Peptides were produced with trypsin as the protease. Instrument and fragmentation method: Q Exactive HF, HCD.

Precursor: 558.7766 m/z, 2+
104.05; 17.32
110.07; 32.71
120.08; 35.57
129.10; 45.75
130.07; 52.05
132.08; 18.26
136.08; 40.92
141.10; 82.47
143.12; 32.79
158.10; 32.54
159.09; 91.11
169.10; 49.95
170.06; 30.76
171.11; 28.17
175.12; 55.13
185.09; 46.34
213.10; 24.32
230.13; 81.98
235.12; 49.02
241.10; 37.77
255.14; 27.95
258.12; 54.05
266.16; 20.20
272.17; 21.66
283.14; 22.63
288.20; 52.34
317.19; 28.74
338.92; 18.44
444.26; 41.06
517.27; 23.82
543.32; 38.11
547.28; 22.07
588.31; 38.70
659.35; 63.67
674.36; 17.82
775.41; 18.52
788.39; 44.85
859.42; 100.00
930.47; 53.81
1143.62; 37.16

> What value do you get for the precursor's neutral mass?
That works out to 1115.539 Da: (m/z − 1.00728) × 2.

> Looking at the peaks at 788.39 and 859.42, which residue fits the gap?
A difference of 71.03 is observed; it matches alanine (A), residue mass 71.04.

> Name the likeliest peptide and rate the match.
WAAEAAAEAAR [firm]

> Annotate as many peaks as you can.
imm(W) = 159.09; y1 = 175.12; a2 = 230.13; b2 = 258.12; y3 = 317.19; y5 = 517.27; y6 = 588.31; y7 = 659.35; y8 = 788.39; y9 = 859.42; y10 = 930.47

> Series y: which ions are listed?
y1, y3, y5, y6, y7, y8, y9 and y10.

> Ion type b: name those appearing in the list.
b2.

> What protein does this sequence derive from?
Globin (CHLRE_16g662750v5, A0A2K3CTN8), residues 182 to 192.

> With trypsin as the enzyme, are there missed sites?
Zero.